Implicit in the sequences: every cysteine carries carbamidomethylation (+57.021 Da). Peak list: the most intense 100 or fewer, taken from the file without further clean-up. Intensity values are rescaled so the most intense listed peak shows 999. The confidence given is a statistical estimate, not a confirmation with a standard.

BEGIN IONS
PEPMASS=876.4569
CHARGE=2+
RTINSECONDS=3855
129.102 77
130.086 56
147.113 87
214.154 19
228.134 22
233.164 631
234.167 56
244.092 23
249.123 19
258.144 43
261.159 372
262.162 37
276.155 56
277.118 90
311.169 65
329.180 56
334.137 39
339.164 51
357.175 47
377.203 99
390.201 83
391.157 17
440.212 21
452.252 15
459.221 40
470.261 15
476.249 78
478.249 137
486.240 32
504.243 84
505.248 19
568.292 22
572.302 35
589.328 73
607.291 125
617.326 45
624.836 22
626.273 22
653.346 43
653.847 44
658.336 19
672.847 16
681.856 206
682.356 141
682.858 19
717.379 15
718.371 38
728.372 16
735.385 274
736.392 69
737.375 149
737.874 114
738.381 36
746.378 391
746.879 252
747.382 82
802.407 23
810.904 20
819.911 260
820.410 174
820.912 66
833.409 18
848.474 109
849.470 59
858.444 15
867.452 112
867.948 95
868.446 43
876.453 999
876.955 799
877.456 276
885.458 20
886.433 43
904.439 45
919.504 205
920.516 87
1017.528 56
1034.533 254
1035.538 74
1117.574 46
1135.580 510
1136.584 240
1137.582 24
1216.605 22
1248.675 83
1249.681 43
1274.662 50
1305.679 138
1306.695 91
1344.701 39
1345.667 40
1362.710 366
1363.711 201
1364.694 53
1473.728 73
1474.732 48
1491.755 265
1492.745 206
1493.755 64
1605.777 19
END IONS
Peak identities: y1 (147.113); y2 (276.155); y3 (377.203); y4 (478.249); y5 (607.291); y6 (735.385); y7 (848.474); y8 (919.504); y9 (1034.533); y10 (1135.580); y10²⁺ (568.292); y11 (1248.675); y11²⁺ (624.836); y12 (1305.679); y12²⁺ (653.346); y13 (1362.710); y13²⁺ (681.856); y14 (1491.755); y14²⁺ (746.378); y15²⁺ (819.911); b2 (261.159); b3 (390.201); b5 (504.243); b6 (617.326); b7 (718.371); b8 (833.409); b9 (904.439); b10 (1017.528); b12 (1274.662); y1-H2O (129.102); y1-NH3 (130.086); y2-H2O (258.144); y6-H2O (717.379); y10-H2O (1117.574); y13-H2O (1344.701); y13-H2O²⁺ (672.847); y14-H2O (1473.728); y14-H2O²⁺ (737.375); y15-H2O²⁺ (810.904); b9-H2O (886.433); a2 (233.164); a5 (476.249); a6 (589.328); precursor-H2O²⁺ (867.452); precursor²⁺ (876.453); int(GGL) (228.134); int(EGG) (244.092); int(FE-CO) (249.123); int(FE) (277.118); int(GGLT) (329.180); int(FEG) (334.137); int(EGGL) (357.175); int(FEGG) (391.157); a2 isotope (234.167); b2 isotope (262.162); b5 isotope (505.248); y12²⁺ isotope (653.847); y13²⁺ isotope (682.356); y13²⁺ 2nd isotope (682.858); y6 isotope (736.392); y14-H2O²⁺ isotope (737.874); y14-H2O²⁺ 2nd isotope (738.381); y14²⁺ isotope (746.879); y14²⁺ 2nd isotope (747.382); y15²⁺ isotope (820.410); y15²⁺ 2nd isotope (820.912); y7 isotope (849.470); precursor-H2O²⁺ isotope (867.948); precursor-H2O²⁺ 2nd isotope (868.446); precursor²⁺ isotope (876.955); precursor²⁺ 2nd isotope (877.456); y9 isotope (1035.538); y10 isotope (1136.584); y10 2nd isotope (1137.582); y11 isotope (1249.681); y13 isotope (1363.711); y14-H2O isotope (1474.732)
Interpretation: LFEGGLTDAIKETTEK
Probability: 99%
Other contenders: none
Modifications: none
Chemical formula: C77H126N18O28
Theoretical neutral mass: 1750.8989 Da
Error: +0.2 ppm
Explained intensity: 91%
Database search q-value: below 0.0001
Protein's organism: Nasonia vitripennis
Precursor neutral mass: 1750.899 Da

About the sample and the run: Sample organism: Nasonia vitripennis. Proteomic profiling of heads, legs and testes of Nasonia vitripennis males across four successive pupal stages (white, red-eyed white, bicolor, black nymph), with a focus on testis differentiation. Each tissue and stage was sampled as three independent pools of 64 wasps. The digesting enzyme was trypsin. Instrument: Q Exactive HF.